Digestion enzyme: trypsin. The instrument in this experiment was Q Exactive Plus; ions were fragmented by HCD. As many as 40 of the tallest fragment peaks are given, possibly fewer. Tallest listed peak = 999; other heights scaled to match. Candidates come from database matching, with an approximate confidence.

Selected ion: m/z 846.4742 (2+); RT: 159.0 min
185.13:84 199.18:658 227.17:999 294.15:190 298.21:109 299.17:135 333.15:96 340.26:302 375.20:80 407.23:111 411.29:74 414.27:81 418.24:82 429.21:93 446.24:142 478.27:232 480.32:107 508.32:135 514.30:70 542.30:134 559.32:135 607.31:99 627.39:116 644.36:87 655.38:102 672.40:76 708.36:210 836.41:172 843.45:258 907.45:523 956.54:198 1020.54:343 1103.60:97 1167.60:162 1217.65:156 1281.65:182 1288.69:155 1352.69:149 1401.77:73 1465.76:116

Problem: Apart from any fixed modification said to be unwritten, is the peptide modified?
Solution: Yes, modified as follows: oxidation on M14.

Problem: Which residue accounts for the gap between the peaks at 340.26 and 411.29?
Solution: The distance between the peaks is 71.03, which fits the residue mass of alanine (A), 71.04.

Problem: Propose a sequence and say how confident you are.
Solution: ILLANFLAQTEALM[Oxidation]K
Est. probability: 99%

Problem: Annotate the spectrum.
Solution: 185.13 = internal-LA | 199.18 = a2 | 227.17 = b2 | 294.15 = y2 | 298.21 = internal-LLA | 299.17 = internal-LAN | 333.15 = internal-ANF | 340.26 = b3 | 375.20 = internal-NFL | 407.23 = y3 | 411.29 = b4 | 414.27 = y4-CH4SO | 446.24 = internal-LANF | 478.27 = y4 | 508.32 = b5-NH3 | 607.31 = y5 | 644.36 = y6-CH4SO | 655.38 = b6-NH3 | 672.40 = b6 | 708.36 = y6 | 836.41 = y7 | 843.45 = y8-CH4SO | 907.45 = y8 | 956.54 = y9-CH4SO | 1020.54 = y9 | 1103.60 = y10-CH4SO | 1167.60 = y10 | 1217.65 = y11-CH4SO | 1281.65 = y11 | 1288.69 = y12-CH4SO | 1352.69 = y12 | 1401.77 = y13-CH4SO | 1465.76 = y13